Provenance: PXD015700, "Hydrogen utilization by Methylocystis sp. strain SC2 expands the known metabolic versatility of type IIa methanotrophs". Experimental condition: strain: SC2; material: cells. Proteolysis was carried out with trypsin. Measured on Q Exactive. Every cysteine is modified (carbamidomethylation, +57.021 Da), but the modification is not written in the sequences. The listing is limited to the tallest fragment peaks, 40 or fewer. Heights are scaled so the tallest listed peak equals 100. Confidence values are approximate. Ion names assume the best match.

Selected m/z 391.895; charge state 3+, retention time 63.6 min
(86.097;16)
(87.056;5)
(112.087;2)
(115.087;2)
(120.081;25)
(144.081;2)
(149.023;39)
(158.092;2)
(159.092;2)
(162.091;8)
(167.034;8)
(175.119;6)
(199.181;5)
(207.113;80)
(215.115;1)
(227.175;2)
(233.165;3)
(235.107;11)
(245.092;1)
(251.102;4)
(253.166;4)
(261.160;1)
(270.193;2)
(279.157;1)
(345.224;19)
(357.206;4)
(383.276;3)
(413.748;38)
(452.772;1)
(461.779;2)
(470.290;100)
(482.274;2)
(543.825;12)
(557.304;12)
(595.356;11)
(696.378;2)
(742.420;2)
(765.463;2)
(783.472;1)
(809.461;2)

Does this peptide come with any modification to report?
Nope.

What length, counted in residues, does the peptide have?
It contains 10 residues.

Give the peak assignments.
470.29: y8^2 | 207.11: a2 | 413.75: y7^2 | 120.08: imm(F) | 345.22: y3 | 86.10: imm(L/I) | 557.30: y5 | 543.83: y9^2 | 235.11: b2 | 175.12: y1 | 199.18: LL-CO internal | 357.21: y6^2 | 233.17: FL-CO internal | 383.28: LLR internal | 112.09: imm(R-NH3) | 696.38: y6-NH3 | 482.27: LRPD internal | 158.09: y1-NH3 | 809.46: y7-NH3 | 227.18: LL internal | 461.78: y8-NH3^2 | 270.19: LR internal | 215.12: y2-NH3 | 279.16: y5^2 | 261.16: FL internal

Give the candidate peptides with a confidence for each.
SFLLRPDLGR (confident, 99%)

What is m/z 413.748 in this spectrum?
The annotation at m/z 413.748 is y7^2, which stands for the last 7 residues (LRPDLGR), charge 2+.